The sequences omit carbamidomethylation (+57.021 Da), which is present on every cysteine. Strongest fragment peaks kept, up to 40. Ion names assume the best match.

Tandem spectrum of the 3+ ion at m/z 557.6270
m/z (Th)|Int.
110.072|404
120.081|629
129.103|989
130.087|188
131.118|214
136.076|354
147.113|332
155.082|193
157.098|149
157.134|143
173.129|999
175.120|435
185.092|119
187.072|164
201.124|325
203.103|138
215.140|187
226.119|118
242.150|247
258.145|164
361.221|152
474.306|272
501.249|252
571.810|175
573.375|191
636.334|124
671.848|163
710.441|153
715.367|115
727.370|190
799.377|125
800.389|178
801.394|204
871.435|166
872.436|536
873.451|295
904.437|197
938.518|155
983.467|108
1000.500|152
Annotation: 175.12: y(1) +R | 361.22: y(3) +SV | 474.31: y(4) +L | 573.38: y(5) +V | 710.44: y(6) +H | 938.52: y(8) +NN | 571.81: y(10)²⁺ +GF | 636.33: y(11)²⁺ +E | 671.85: y(12)²⁺ +A | 201.12: b(2) +SL | 727.37: y(13)-NH3²⁺ | 173.13: a(2) | 187.07: internal EG | 242.15: internal LQ | 110.07: imm(H) | 120.08: imm(F)
Potential peptides:
1) SLQAEGFNNHVLSVR (99%)
Modified residues: none | Molecular formula: C72H115N23O23 | Mass error: +3.3 ppm | Matched intensity: 46% | Bond coverage: 10 of 14 | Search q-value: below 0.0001 | Precursor neutral mass: 1669.859 Da | Stretches of unproven order: S1-L2, G6-F7, S13-V14

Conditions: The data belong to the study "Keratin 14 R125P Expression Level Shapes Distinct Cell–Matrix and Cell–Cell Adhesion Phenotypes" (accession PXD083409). Material from Homo sapiens was analysed. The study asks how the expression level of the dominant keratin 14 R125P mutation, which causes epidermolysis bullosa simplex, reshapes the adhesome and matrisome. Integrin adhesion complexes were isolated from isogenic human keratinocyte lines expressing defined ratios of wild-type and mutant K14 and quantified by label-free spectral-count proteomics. Sample conditions: material: integrin adhesion complexes from keratinocytes; time: 72 h culture; extract: DTBP-crosslinked integrin adhesion complex isolation, in-gel trypsin digestion. Digestion of the proteins employed trypsin. The mass spectrometer used for acquisition was Q Exactive HF.